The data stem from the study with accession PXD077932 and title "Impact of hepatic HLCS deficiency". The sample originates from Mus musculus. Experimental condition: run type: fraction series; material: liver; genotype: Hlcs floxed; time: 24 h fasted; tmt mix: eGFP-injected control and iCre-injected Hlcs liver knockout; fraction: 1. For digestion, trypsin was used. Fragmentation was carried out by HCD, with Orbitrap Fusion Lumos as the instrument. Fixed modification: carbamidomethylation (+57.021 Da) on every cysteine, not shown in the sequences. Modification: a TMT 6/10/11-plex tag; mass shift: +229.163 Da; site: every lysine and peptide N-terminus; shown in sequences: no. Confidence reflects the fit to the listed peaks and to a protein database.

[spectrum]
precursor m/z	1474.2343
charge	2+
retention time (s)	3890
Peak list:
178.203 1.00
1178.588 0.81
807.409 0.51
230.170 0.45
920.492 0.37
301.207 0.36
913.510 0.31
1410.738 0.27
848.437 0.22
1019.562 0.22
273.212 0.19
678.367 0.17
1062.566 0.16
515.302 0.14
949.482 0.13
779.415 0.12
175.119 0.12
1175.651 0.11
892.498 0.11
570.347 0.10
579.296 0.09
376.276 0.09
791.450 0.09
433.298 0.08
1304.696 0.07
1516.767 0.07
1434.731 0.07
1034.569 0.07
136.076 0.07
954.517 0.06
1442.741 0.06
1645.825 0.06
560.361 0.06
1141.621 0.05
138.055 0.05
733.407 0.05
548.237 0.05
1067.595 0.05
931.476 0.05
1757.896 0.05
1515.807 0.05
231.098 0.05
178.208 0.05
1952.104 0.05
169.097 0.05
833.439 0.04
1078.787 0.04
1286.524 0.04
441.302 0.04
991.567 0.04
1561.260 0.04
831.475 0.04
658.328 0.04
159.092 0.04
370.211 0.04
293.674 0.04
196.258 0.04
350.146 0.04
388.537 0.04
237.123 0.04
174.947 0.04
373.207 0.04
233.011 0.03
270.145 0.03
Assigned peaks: 136.08 (Y immonium) | 175.12 (y1) | 230.17 (tag ion) | 273.21 (a1) | 301.21 (b1) | 441.30 (a3) | 570.35 (b4) | 733.41 (b5) | 848.44 (b6) | 913.51 (y8-64) | 931.48 (b7-18) | 949.48 (b7) | 1034.57 (a8) | 1062.57 (b8) | 1141.62 (y10-64) | 1175.65 (b9)
Interpretation: APATYDTLLQM(+15.99)EYLDM(+15.99)VVNETLR
Reliability: good, 90%
Modified residues: oxidation on M11 and oxidation on M16
Molecular formula: C126[13C]4H208N29[15N]O43S2
Share of listed intensity explained: 31%
Backbone bonds with an ion: 8 of 22
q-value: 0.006
From protein: Cytochrome P450 3A13 (Cyp3a13, Q64464)
Location: 343-365
Organism: Mus musculus
Order taken from the database: P2-T4, Q10-L22